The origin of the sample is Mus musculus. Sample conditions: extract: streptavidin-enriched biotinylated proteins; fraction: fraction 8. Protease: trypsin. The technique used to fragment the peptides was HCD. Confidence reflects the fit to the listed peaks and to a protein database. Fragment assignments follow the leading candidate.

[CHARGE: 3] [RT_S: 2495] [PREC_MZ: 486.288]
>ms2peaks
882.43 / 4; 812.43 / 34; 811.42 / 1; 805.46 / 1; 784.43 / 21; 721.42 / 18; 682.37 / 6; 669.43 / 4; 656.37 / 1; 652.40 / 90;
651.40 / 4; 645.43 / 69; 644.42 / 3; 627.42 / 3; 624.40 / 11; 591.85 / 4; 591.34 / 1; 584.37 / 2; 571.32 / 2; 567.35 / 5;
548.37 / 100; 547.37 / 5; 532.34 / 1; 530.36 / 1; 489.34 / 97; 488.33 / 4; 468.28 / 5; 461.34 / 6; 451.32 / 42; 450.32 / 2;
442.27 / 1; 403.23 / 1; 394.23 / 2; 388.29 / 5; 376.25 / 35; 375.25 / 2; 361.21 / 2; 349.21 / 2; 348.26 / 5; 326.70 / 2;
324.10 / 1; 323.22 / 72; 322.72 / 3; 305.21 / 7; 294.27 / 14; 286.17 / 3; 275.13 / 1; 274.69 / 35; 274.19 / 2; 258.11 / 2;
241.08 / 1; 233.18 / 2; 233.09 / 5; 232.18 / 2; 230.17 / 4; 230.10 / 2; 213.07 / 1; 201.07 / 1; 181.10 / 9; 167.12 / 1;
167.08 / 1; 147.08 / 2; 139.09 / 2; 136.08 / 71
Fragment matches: 451.32: y(1) +K[TMTpro], 548.37: y(2) +P, 274.69: y(2)^2, 645.43: y(3) +P, 323.22: y(3)^2, 805.46: y(4) +C[Carbamidomethyl], 403.23: y(4)^2, 376.25: b(1) +[TMTpro]-A, 489.34: b(2) +I, 652.40: b(3) +Y, 812.43: b(4) +C[Carbamidomethyl], 530.36: y(2)-H2O, 627.42: y(3)-H2O, 348.26: a(1), 461.34: a(2), 624.40: a(3), 784.43: a(4), 324.10: int. YC[Carbamidomethyl], 136.08: immonium Y, 305.21: tag ion
ID: [TMTpro]-AIYC[Carbamidomethyl]PPK[TMTpro] - confident, 99%
Mods: a TMTpro tag on the N-terminus, carbamidomethylation on C4 and a TMTpro tag on K7 | Formula: C55[13C]14H111N11[15N]4O16S | Theoretical neutral mass: 1455.8405 Da | Explained intensity: 83% | Protein's organism: Mus musculus | Measured neutral mass: 1455.842 Da | Peptide ends: one end was not made by the enzyme | Order not fixed by the main ion series: none